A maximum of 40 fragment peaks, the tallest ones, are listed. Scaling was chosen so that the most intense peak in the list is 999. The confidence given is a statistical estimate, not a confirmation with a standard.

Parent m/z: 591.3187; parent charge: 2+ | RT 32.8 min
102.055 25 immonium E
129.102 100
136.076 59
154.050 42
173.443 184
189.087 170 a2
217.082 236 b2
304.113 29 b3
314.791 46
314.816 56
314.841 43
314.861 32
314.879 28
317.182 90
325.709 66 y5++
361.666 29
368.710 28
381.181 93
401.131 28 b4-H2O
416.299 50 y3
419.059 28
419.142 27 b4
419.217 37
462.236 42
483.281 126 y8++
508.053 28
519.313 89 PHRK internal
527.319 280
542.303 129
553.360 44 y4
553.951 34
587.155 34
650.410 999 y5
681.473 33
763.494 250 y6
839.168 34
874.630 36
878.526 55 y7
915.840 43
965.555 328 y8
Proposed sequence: SESDLPHRKL (high)
PTMs: none
Formula: C50H84N16O17
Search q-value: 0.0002
From protein: LIM and calponin homology domains-containing protein 1 (LIMCH1, Q9UPQ0)
Organism: Homo sapiens
Precursor neutral mass: 1180.623 Da
Residues the ladder does not order: S1-E2, R8-L10

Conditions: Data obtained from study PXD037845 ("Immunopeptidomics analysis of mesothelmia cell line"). Taxonomy: Homo sapiens. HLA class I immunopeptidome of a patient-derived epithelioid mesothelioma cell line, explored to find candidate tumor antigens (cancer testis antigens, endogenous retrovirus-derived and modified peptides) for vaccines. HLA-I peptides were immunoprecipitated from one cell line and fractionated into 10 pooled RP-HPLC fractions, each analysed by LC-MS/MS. The peptides were measured without protease digestion. Spectra from Orbitrap Fusion.